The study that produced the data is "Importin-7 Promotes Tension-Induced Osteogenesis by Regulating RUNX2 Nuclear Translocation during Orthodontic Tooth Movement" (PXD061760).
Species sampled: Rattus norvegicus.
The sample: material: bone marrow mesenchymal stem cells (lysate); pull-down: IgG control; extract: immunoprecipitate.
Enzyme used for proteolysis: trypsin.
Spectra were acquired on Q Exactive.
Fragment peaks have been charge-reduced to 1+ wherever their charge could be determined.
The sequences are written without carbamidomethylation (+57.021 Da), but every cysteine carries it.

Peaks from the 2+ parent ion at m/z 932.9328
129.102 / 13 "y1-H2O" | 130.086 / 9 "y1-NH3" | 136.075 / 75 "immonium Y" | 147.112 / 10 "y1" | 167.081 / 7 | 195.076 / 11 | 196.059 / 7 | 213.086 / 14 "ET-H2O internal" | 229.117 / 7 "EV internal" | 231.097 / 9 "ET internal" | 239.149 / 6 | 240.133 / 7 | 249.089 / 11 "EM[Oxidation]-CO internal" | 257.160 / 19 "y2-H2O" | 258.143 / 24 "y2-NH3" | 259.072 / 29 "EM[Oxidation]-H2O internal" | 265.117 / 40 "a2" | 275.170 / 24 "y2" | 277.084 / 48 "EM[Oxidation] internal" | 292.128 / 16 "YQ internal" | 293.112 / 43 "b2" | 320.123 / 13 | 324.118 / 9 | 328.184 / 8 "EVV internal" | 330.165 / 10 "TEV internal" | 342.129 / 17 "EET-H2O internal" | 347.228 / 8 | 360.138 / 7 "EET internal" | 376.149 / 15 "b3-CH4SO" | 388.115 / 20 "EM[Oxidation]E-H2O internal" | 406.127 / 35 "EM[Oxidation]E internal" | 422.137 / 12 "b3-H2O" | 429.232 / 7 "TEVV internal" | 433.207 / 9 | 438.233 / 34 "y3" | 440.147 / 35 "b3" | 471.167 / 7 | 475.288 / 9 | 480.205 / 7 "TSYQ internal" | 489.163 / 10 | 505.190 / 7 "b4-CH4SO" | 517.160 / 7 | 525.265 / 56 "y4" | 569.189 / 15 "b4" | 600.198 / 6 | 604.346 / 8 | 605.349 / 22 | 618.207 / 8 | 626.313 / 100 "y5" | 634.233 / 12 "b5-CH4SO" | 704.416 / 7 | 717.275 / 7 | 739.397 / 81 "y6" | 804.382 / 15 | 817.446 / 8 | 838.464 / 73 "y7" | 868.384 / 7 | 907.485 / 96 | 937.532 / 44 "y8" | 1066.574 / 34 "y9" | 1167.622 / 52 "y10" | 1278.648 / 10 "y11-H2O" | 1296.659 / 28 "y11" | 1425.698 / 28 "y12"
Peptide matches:
1) YEM[Oxidation]EETEVVITSYQK, confident
Matched intensity: 79%
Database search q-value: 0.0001
Protein match: Non-muscle caldesmon (Cald1, Q62736)
Position in protein: 154-168
Organism: Rattus norvegicus
Precursor neutral mass: 1863.851 Da
Residues the ladder does not order: Y1-E2